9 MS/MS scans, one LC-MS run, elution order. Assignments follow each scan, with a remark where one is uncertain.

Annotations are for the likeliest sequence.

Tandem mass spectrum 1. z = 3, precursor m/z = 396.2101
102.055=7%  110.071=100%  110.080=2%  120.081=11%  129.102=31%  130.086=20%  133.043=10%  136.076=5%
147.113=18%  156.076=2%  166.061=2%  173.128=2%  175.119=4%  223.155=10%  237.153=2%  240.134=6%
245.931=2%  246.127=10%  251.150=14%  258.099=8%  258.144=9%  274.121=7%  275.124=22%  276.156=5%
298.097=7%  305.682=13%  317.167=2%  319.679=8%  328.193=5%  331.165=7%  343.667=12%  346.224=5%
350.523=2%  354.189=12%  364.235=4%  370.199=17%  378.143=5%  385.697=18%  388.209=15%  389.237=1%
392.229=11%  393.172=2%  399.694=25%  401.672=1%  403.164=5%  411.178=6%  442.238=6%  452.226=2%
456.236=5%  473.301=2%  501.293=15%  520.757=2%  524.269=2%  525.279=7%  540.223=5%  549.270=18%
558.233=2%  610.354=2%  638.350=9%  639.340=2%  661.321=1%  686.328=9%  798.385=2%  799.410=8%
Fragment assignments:
- immonium E, 102.055
- immonium H, 110.071
- y1-H2O+, 129.102
- y1-NH3+, 130.086
- immonium C(cam), 133.043
- y1+, 147.113
- internal C(+57.02)L-CO, 246.127
- b4++, 251.150
- y2-H2O+, 258.144
- internal C(+57.02)L, 274.121
- b2+, 275.124
- y2+, 276.156
- internal HC(+57.02), 298.097
- b5++, 319.679
- y5++, 343.667
- y8+++, 350.523
- internal HLL, 364.235
- b3-H2O+, 370.199
- b3+, 388.209
- y3+, 389.237
- b6++, 399.694
- internal C(+57.02)LE, 403.164
- internal LHC(+57.02), 411.178
- b7++, 456.236
- a4+, 473.301
- b4+, 501.293
- b8++, 520.757
- internal LLHC(+57.02), 524.269
- y8++, 525.279
- internal HC(+57.02)LE, 540.223
- y4+, 549.270
- a5+, 610.354
- b5+, 638.350
- y5+, 686.328
- b6+, 798.385
- y6+, 799.410
Best candidate: HHLLHC(+57.02)LEK
Reliability: 99%
Could also be: none close

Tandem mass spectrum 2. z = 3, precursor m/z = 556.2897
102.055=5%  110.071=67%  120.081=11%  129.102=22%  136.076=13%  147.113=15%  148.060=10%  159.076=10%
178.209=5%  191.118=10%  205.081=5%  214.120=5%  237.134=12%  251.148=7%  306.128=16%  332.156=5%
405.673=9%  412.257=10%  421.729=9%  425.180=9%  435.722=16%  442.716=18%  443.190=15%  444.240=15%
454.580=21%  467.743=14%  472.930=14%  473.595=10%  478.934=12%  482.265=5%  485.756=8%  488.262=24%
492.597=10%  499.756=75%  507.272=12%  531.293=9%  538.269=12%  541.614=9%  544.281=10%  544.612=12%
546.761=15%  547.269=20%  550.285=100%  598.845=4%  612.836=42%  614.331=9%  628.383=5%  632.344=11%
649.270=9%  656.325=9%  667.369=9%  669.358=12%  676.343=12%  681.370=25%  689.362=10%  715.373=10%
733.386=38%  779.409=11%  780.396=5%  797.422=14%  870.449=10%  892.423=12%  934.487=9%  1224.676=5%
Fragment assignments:
- immonium E, 102.055
- immonium H, 110.071
- y1+, 148.060
- internal TG, 159.076
- y2+, 205.081
- internal IH, 251.148
- y3+, 306.128
- y4-H2O+, 425.180
- b8++, 435.722
- y4+, 443.190
- y8++, 467.743
- b9++, 499.756
- b5+, 531.293
- y5-H2O+, 538.269
- precursor-H2O+++, 550.285
- b11++, 612.836
- b6-H2O+, 614.331
- b6+, 632.344
- y6+, 669.358
- b12++, 681.370
- b7-H2O+, 715.373
- b7+, 733.386
- y7-H2O+, 779.409
- y7-NH3+, 780.396
- y7+, 797.422
- b8+, 870.449
- y8+, 934.487
- b11+, 1224.676
Best candidate: RSSSLTTHQIIHTGE
Reliability: 99%
Could also be: none close

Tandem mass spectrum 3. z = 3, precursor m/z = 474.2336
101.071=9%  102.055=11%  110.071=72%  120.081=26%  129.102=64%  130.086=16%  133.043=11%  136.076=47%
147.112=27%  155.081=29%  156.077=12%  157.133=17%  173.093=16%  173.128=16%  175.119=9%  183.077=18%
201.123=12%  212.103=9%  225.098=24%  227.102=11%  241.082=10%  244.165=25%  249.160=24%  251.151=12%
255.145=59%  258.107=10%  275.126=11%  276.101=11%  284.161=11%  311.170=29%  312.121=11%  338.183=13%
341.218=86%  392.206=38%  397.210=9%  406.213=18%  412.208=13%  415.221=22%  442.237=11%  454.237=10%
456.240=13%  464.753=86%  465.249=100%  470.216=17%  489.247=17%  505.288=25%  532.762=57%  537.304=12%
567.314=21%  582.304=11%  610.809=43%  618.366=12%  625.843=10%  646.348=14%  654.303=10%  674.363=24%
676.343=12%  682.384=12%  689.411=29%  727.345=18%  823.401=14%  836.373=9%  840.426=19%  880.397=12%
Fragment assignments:
- a1+, 102.055
- immonium H, 110.071
- y1-H2O+, 129.102
- y1-NH3+, 130.086
- immonium C(cam), 133.043
- y1+, 147.112
- a2+, 173.093
- b2-H2O+, 183.077
- y2+, 244.165
- b3+, 258.107
- y5++, 284.161
- internal SHL, 338.183
- y3+, 341.218
- y7-NH3++, 412.208
- y8++, 489.247
- y9++, 532.762
- y5+, 567.314
- y10++, 582.304
- y11++, 610.809
- b7-H2O+, 676.343
- y6+, 727.345
- y7-NH3+, 823.401
- b8-H2O+, 836.373
- y7+, 840.426
Best candidate: EAGVSHLC(+57.02)PEPPK
Reliability: 99%
Could also be: none close

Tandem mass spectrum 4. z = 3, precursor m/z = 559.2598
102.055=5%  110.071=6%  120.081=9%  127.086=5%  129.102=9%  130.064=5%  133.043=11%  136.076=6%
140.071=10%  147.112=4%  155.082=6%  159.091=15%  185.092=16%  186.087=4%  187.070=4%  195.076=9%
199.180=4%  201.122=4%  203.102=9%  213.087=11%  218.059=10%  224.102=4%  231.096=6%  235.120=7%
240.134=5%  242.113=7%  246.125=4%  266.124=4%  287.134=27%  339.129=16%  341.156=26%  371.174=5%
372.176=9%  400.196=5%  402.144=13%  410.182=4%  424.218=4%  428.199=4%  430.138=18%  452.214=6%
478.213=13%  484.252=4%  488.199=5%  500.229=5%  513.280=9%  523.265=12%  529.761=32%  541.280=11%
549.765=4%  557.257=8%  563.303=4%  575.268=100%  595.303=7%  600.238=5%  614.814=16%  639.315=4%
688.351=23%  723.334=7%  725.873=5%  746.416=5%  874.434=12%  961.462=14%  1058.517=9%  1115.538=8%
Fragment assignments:
- a1+, 102.055
- immonium H, 110.071
- internal GP-CO, 127.086
- immonium C(cam), 133.043
- internal GP, 155.082
- immonium W, 159.091
- internal PS, 185.092
- y2-H2O+, 186.087
- y2-NH3+, 187.070
- a2+, 203.102
- b2-H2O+, 213.087
- internal GC(+57.02), 218.059
- internal GPS-H2O, 224.102
- b2+, 231.096
- internal PH, 235.120
- internal GPS, 242.113
- internal HQ, 266.124
- y3+, 341.156
- internal PSW, 371.174
- internal PHH, 372.176
- internal C(+57.02)LGP, 428.199
- b4-H2O+, 430.138
- y4+, 478.213
- internal PSWL, 484.252
- internal PHHQ, 500.229
- y9++, 529.761
- y10-NH3++, 549.765
- y5+, 575.268
- b6-H2O+, 600.238
- y11++, 614.814
- y6+, 688.351
- y13++, 723.334
- y7+, 874.434
- y8+, 961.462
- y9+, 1058.517
- y10+, 1115.538
Best candidate: ETGC(+57.02)LGPSWLPHHQG
Reliability: 99%
Could also be: none close

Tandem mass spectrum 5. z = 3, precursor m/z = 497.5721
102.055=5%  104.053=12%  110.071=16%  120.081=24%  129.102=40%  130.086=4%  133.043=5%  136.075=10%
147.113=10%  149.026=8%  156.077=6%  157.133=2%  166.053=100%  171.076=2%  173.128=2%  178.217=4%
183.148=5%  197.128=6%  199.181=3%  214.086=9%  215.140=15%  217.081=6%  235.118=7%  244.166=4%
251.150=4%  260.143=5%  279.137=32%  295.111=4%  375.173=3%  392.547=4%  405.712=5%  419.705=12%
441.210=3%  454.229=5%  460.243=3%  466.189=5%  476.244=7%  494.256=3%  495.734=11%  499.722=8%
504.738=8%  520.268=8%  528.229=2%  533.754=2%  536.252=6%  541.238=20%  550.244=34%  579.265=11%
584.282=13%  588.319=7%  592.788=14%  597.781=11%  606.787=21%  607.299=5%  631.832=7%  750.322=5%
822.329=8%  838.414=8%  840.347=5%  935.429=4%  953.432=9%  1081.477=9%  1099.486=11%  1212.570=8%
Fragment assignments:
- y1-CH4SO+, 102.055
- immonium M, 104.053
- immonium H, 110.071
- immonium C(cam), 133.043
- y1+, 166.053
- y2-CH4SO+, 215.140
- internal PH, 235.118
- b2+, 260.143
- y2+, 279.137
- internal IC(+57.02)T, 375.173
- b7++, 419.705
- internal PHC(+57.02)A, 466.189
- b4-H2O+, 476.244
- b4+, 494.256
- b8++, 499.722
- b9-H2O++, 541.238
- b9++, 550.244
- internal PHC(+57.02)AI, 579.265
- b10-H2O++, 597.781
- b10++, 606.787
- b10++ iso1, 607.299
- b7+, 838.414
- b9-H2O+, 1081.477
- b9+, 1099.486
- b10+, 1212.570
Best candidate: MKPHC(+57.02)AIC(+57.02)TLLM(+15.99)
Reliability: 99%
Could also be: none close

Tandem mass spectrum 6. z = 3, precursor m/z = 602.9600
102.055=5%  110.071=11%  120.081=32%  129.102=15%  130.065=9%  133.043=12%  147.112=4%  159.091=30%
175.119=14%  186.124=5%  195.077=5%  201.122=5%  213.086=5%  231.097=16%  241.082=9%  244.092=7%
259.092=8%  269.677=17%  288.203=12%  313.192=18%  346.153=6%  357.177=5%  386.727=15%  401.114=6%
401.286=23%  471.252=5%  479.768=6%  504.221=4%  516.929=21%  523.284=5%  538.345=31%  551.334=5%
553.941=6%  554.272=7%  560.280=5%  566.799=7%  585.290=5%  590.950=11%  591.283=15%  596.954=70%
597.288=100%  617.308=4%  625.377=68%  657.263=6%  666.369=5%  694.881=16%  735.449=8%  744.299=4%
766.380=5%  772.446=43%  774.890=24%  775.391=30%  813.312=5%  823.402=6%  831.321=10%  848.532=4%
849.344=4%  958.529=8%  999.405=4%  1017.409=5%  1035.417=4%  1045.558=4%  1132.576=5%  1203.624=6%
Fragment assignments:
- a1+, 102.055
- immonium H, 110.071
- immonium F, 120.081
- immonium C(cam), 133.043
- immonium W, 159.091
- y1+, 175.119
- internal GK, 186.124
- a2+, 231.097
- b2-H2O+, 241.082
- b2+, 259.092
- y4++, 269.677
- y2+, 288.203
- y5++, 313.192
- internal C(+57.02)GK, 346.153
- y6++, 386.727
- b3-H2O+, 401.114
- y3+, 401.286
- y7-NH3++, 471.252
- y7++, 479.768
- y13+++, 516.929
- y8++, 523.284
- y4+, 538.345
- y9++, 566.799
- precursor-H2O+++, 596.954
- precursor-NH3+++, 597.288
- y5+, 625.377
- b6-H2O+, 657.263
- y11++, 666.369
- y12++, 694.881
- b7-H2O+, 744.299
- y13-NH3++, 766.380
- y6+, 772.446
- y13++, 774.890
- y13++ iso1, 775.391
- b8+, 849.344
- y7+, 958.529
- b9-H2O+, 1017.409
- b9+, 1035.417
- y8+, 1045.558
- y10+, 1203.624
Best candidate: EEC(+57.02)GKASSWFSHLIR
Reliability: 99%
Could also be: none close

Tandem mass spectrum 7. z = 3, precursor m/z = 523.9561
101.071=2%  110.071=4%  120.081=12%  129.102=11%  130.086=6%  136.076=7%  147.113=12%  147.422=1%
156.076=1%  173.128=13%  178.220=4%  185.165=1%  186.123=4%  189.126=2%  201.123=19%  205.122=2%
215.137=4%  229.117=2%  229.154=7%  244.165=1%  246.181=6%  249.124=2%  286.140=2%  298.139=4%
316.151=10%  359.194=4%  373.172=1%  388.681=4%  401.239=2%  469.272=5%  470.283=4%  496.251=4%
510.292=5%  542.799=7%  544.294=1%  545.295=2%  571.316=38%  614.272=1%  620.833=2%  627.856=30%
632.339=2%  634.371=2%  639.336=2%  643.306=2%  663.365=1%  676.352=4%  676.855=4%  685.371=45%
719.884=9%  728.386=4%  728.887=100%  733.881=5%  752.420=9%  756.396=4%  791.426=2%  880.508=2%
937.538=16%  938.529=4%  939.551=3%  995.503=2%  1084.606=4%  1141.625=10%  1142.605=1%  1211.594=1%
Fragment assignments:
- immonium F, 120.081
- y1-H2O+, 129.102
- y1-NH3+, 130.086
- immonium Y, 136.076
- y1+, 147.113
- a2+, 173.128
- internal GK, 186.123
- b2+, 201.123
- y3++, 205.122
- internal DI, 229.117
- y2-NH3+, 229.154
- y2+, 246.181
- internal DIG, 286.140
- b3-H2O+, 298.139
- b3+, 316.151
- internal SDIG, 373.172
- y8++, 469.272
- y4+, 510.292
- y9++, 542.799
- y10++, 571.316
- y11++, 627.856
- y5+, 639.336
- y12-NH3++, 676.855
- y12++, 685.371
- y13-H2O++, 719.884
- y13++, 728.887
- y6+, 752.420
- y7+, 880.508
- y8+, 937.538
- y8+ iso1, 938.529
- y9+, 1084.606
- y10+, 1141.625
Best candidate: LSDIGFGKLETYVK
Reliability: 99%
Could also be: none close

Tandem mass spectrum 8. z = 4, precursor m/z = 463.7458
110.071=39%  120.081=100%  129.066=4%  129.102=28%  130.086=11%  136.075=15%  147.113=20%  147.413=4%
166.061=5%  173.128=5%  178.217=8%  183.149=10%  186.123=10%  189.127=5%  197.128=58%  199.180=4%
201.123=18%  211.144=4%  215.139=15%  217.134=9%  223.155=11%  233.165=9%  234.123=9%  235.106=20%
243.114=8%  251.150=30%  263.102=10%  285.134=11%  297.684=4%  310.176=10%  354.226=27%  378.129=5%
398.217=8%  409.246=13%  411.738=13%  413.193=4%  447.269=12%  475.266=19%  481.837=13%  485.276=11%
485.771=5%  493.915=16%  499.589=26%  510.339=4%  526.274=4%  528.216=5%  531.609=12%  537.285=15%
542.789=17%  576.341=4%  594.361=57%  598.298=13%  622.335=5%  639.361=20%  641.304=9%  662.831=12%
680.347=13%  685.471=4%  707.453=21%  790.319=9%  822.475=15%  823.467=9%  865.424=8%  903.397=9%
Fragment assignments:
- immonium H, 110.071
- immonium F, 120.081
- y1-H2O+, 129.102
- y1-NH3+, 130.086
- immonium Y, 136.075
- y1+, 147.113
- internal GK, 186.123
- a2+, 215.139
- internal LH-CO, 223.155
- internal DF-CO, 235.106
- internal LH, 251.150
- internal DF, 263.102
- internal HF, 285.134
- y5++, 297.684
- y2+, 310.176
- y6++, 354.226
- internal DFD, 378.129
- internal LHF, 398.217
- y3+, 409.246
- y7++, 411.738
- internal HFQ, 413.193
- b4-H2O+, 475.266
- y8++, 485.276
- y8++ iso1, 485.771
- y12+++, 499.589
- internal LHFQ, 526.274
- internal HFQD, 528.216
- y13+++, 537.285
- y9++, 542.789
- y5+, 594.361
- y10-NH3++, 598.298
- b5-H2O+, 622.335
- y11++, 680.347
- y6+, 707.453
- y7+, 822.475
- y7+ iso1, 823.467
- b7-H2O+, 865.424
Best candidate: ELLHFQDFDIGKVYK
Reliability: 99%
Could also be: none close

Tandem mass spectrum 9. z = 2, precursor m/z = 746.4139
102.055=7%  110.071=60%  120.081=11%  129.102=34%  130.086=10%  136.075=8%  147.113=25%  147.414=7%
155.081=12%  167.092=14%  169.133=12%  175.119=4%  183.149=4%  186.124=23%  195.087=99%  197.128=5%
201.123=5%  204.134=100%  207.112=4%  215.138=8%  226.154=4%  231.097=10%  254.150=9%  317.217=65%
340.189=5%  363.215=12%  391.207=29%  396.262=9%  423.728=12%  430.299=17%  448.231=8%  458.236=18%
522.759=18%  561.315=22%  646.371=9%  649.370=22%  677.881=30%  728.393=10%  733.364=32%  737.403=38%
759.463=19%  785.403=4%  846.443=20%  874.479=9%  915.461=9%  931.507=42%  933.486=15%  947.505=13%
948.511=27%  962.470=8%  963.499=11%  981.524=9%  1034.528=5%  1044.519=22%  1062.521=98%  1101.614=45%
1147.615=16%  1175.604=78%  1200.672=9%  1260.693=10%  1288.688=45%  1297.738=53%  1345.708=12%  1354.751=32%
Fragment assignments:
- immonium E, 102.055
- immonium H, 110.071
- y1-H2O+, 129.102
- y1-NH3+, 130.086
- y1+, 147.113
- internal GH-CO, 167.092
- y2-H2O+, 186.124
- internal GH, 195.087
- b2-H2O+, 197.128
- y2+, 204.134
- b2+, 215.138
- y3+, 317.217
- internal IPE, 340.189
- y4+, 430.299
- b10-H2O++, 522.759
- precursor-H2O++, 737.403
- a10+, 1034.528
- b10-H2O+, 1044.519
- b10+, 1062.521
- a11+, 1147.615
- b11+, 1175.604
- a12+, 1260.693
- b12+, 1288.688
- b13+, 1345.708
Best candidate: TIPENAEGHIILGK
Reliability: 80%
Could also be: another sequence or form (20%)

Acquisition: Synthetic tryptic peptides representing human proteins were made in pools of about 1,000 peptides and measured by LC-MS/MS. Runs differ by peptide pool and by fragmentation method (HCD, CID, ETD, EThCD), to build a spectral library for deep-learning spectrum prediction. Fragmentation was carried out by HCD, with Orbitrap Fusion ETD as the instrument. The peptides are synthetic standards.